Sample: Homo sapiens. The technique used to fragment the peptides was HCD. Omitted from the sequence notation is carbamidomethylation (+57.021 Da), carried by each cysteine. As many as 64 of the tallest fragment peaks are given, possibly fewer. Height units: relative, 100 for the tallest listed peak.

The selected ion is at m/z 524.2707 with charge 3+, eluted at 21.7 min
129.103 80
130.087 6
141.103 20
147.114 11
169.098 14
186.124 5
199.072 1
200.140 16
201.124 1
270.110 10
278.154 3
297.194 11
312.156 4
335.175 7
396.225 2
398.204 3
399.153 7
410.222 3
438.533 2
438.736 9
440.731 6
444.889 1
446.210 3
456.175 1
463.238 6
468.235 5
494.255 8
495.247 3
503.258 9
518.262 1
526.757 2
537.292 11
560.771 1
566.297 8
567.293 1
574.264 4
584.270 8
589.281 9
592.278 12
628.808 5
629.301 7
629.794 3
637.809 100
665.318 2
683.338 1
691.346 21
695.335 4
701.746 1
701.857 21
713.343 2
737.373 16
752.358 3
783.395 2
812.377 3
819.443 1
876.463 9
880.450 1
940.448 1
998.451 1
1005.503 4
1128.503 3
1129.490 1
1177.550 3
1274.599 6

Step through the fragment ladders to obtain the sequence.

The precursor sits at m/z 524.2707 with charge 3+, so the neutral mass is 1569.790 Da.

From a start of water plus a proton (19.018), the y ions read from the C-terminal end:
y1 147.114: +128.096 = K
y2 278.154: +131.040 = M
y3 335.175: +57.021 = G
y4 463.238: +128.063 = Q
y5 592.278: +129.040 = E
y6 691.346: +99.068 = V
y7 819.443: +128.097 = K
y8 876.463: +57.020 = G
y9 1005.503: +129.040 = E
y11 1177.550: +172.047 = a gap consistent with D + G
y12 1274.599: +97.049 = P
From the end of the y ladder to the whole peptide (MH+): 296.20 = an unresolved gap

Reading the b ions from the N-terminus, with a proton (1.007) as the start:
b2 169.098: +168.091 = a gap consistent with A + P
b3 297.194: +128.096 = K
b? 566.297: +269.103 = an unresolved gap
b? 695.335: +129.038 = E
b? 752.358: +57.023 = G
b? 880.450: +128.092 = K

From these steps alone: <168.091>KP<172.047>EGKVEQGMK.

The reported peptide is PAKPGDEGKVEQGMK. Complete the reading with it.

168.091 Da is PA, whose residues add up to 168.090.
172.047 Da is GD, whose residues add up to 172.048.
The whole peptide comes to 1569.782 Da, against 1569.790 measured.

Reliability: very strong
Annotated peaks: 147.11 = y1+, 278.15 = y2+, 335.18 = y3+, 463.24 = y4+, 592.28 = y5+, 691.35 = y6+, 819.44 = y7+, 410.22 = y7++, 876.46 = y8+, 438.74 = y8++, 1005.50 = y9+, 503.26 = y9++, 560.77 = y10++, 1177.55 = y11+, 589.28 = y11++, 1274.60 = y12+, 637.81 = y12++, 701.86 = y13++, 737.37 = y14++, 169.10 = b2+, 297.19 = b3+, 566.30 = b6+, 695.34 = b7+, 752.36 = b8+, 880.45 = b9+, 440.73 = b9++, 129.10 = y1-H2O+, 130.09 = y1-NH3+, 446.21 = y4-NH3+, 574.26 = y5-H2O+, 494.26 = y9-H2O++, 628.81 = y12-H2O++, 629.30 = y12-NH3++, 141.10 = a2+, 518.26 = parent-H2O+++, 186.12 = int GK, 200.14 = int AK, 270.11 = int PGD, 398.20 = int KPGD, 399.15 = int PGDE, 456.18 = int PGDEG, 584.27 = int PGDEGK